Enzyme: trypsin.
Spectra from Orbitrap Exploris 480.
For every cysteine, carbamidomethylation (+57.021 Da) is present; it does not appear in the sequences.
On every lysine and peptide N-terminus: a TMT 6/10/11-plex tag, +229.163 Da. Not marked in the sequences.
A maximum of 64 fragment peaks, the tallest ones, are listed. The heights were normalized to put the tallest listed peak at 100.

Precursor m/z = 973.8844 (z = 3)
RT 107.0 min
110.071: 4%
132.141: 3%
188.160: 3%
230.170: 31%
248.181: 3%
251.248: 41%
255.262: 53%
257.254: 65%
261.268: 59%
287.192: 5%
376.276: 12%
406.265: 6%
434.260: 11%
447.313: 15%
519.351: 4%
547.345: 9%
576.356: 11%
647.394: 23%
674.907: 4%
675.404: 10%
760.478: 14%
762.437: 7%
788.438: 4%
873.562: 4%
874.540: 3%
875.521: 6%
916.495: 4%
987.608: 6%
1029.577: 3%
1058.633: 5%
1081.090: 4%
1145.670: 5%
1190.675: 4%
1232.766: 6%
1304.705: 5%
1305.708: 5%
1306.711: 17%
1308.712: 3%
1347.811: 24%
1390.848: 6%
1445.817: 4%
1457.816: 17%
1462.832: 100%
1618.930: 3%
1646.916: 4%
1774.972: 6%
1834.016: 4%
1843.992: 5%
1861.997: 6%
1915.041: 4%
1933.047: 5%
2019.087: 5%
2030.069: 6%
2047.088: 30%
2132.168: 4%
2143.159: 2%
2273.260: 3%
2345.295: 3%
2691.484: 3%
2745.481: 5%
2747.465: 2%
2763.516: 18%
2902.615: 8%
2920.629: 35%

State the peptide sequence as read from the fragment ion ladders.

From precursor m/z 973.8844 and charge 3+, the neutral mass comes to 2918.631 Da.

Take water plus a proton (19.018) as the start and read the y series from the C-terminus:
y1 376.276: +357.258 = K(+229.16)
y2 447.313: +71.037 = A
y3 576.356: +129.043 = E
y4 647.394: +71.038 = A
y5 760.478: +113.084 = L/I
y6 873.562: +113.084 = L/I
y7 987.608: +114.046 = N
y8 1058.633: +71.025 = A
y9 1145.670: +87.037 = S
y(n) 1457.816: +312.146 = a stretch that the mass alone does not identify
The last y ion falls 1461.82 short of MH+, which corresponds to a stretch that the mass alone does not identify

b-ion series, N-terminus onward, starting at 1.007 (a proton):
b1 287.192: +286.185 = G with the terminal +229.16
b2 434.260: +147.068 = F
b3 547.345: +113.085 = L/I
b4 675.404: +128.059 = Q
b5 762.437: +87.033 = S
b6 875.521: +113.084 = L/I
b8 1347.811: +472.290 = a gap, perhaps D + K(+229.16)
b9 1462.832: +115.021 = D
b11 1646.916: +184.084 = a gap, perhaps P + S
b12 1774.972: +128.056 = Q
b13 1861.997: +87.025 = S
b14 1933.047: +71.050 = A
b15 2047.088: +114.041 = N
b17 2273.260: +226.172 = tentatively L/I + L/I

Result: GFLQSL[472.290]D[184.084]QSANLLAEAK, incomplete where a mass is shown. L is written for L/I.

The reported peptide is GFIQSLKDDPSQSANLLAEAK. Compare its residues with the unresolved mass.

472.290: K[TMT6plex]D, 472.285 by calculation
184.084: PS, 184.085 by calculation
The peptide's calculated mass is 2918.632 Da.

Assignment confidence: confident
Identified fragments:
- y1, 376.28
- y2, 447.31
- y3, 576.36
- y4, 647.39
- y5, 760.48
- y6, 873.56
- y7, 987.61
- y8, 1058.63
- y9, 1145.67
- y12, 1457.82
- b1, 287.19
- b2, 434.26
- b3, 547.35
- b4, 675.40
- b5, 762.44
- b6, 875.52
- b8, 1347.81
- b9, 1462.83
- b11, 1646.92
- b12, 1774.97
- b13, 1862.00
- b14, 1933.05
- b15, 2047.09
- b17, 2273.26
- y20-NH3²⁺, 1308.71
- b9-NH3, 1445.82
- b13-H2O, 1843.99
- b14-H2O, 1915.04
- b15-NH3, 2030.07
- b16-NH3, 2143.16
- a2, 406.27
- a3, 519.35
- a11, 1618.93
- a13, 1834.02
- a15, 2019.09
- whole tag, 230.17